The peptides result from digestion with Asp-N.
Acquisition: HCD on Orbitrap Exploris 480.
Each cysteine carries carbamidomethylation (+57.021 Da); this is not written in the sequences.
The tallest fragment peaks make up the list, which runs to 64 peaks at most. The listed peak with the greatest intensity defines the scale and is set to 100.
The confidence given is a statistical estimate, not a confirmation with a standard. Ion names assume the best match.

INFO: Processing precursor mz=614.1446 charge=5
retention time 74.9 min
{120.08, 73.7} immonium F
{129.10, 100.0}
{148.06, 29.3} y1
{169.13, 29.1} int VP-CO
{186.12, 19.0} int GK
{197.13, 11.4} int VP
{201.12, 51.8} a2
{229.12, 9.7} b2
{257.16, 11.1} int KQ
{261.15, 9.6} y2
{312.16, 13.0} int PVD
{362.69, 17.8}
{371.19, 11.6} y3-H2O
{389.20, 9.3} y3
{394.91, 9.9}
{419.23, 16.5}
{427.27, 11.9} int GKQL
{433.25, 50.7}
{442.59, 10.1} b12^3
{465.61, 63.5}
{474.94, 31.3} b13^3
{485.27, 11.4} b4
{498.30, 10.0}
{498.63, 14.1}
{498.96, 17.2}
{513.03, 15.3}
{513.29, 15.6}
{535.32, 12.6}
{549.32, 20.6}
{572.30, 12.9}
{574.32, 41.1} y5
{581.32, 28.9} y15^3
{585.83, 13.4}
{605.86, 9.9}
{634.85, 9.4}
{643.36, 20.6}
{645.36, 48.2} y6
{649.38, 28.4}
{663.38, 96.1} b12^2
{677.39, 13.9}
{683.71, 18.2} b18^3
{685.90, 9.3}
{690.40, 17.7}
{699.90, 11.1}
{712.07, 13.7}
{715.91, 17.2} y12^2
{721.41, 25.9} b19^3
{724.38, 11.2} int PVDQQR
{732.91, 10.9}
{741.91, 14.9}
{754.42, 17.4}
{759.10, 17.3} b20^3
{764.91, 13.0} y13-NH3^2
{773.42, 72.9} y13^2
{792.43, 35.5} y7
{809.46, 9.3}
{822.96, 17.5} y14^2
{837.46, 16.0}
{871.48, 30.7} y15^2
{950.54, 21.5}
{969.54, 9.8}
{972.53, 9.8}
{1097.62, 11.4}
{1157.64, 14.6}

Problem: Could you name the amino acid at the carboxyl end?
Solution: E, glutamate.

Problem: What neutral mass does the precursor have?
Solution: In daltons, 3065.687, from (m/z − 1.00728) × 5.

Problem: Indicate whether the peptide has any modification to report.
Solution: No, there is none to report.

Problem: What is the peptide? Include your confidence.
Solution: {"DLKQKIADKEGVPVDQQRLIFAGKQLE": "secure"}

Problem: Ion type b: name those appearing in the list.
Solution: b2, b4, b12, b13, b18, b19 and b20.